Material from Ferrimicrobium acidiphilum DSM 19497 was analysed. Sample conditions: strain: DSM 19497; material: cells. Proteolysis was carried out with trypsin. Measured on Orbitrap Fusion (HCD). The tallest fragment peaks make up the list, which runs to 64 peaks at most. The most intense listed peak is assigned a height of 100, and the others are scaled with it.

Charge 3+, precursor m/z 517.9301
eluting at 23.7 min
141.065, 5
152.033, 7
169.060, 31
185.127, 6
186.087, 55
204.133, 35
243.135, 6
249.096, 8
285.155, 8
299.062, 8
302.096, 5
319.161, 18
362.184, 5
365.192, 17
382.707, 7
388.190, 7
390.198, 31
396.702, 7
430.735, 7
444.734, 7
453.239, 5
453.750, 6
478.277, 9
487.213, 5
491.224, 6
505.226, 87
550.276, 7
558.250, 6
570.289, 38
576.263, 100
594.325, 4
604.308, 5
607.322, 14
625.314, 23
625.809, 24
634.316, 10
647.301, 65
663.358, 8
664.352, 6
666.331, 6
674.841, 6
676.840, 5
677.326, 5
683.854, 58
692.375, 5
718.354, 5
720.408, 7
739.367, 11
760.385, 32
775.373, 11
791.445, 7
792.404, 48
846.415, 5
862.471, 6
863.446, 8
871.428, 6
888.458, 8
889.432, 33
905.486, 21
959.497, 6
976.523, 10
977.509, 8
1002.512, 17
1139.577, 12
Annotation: [(204.13, "y2 +GK"), (319.16, "y3 +D"), (390.20, "y4 +A"), (505.23, "y5 +N(deam)"), (576.26, "y6 +A"), (647.30, "y7 +A"), (760.39, "y8 +L"), (889.43, "y9 +E"), (1002.51, "y10 +I"), (1139.58, "y11 +H"), (570.29, "y11++"), (634.32, "y12++ +Q"), (683.85, "y13++ +V"), (186.09, "b2 +GQ"), (285.16, "b3 +V"), (550.28, "b5 +QH"), (663.36, "b6 +I"), (792.40, "b7 +E"), (396.70, "b7++"), (905.49, "b8 +L"), (976.52, "b9 +A"), (487.21, "y5-H2O"), (558.25, "y6-H2O"), (871.43, "y9-H2O"), (625.31, "y12-H2O++"), (625.81, "y12-NH3++"), (739.37, "y14-NH3++"), (169.06, "b2-NH3"), (775.37, "b7-NH3"), (388.19, "b7-NH3++"), (888.46, "b8-NH3"), (444.73, "b8-NH3++"), (959.50, "b9-NH3"), (185.13, "int LA"), (243.14, "int IE"), (302.10, "int N(deam)AD"), (365.19, "int VQH"), (478.28, "int VQHI")]
Suggested sequence: GQVQHIELAAN(deam)ADGK, probability 99%
Explained intensity: 84% | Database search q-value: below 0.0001 | Stretches of unproven order: G1-Q2, G14-K15